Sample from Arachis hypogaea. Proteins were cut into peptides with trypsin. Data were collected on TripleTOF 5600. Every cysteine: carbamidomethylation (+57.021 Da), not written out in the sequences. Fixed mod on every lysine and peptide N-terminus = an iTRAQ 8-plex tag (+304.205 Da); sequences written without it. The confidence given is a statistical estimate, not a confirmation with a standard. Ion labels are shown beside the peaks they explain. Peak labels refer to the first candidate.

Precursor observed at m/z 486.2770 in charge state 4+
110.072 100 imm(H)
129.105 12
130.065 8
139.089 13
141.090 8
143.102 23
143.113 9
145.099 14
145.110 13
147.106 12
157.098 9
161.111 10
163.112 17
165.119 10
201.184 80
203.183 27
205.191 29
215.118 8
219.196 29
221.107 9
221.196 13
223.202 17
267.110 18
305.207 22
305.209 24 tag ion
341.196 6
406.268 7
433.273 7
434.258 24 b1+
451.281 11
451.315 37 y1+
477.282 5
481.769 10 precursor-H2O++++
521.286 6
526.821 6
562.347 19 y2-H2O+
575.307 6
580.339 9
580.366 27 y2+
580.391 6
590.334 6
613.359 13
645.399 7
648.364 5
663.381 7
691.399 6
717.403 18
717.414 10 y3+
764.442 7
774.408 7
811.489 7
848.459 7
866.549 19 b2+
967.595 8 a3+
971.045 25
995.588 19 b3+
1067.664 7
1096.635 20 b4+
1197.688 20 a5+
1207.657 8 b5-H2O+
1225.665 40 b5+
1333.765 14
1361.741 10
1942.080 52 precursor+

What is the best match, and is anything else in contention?
EKETEHEK
Confidence in the match: almost certain, 99%
Other possibilities: none in contention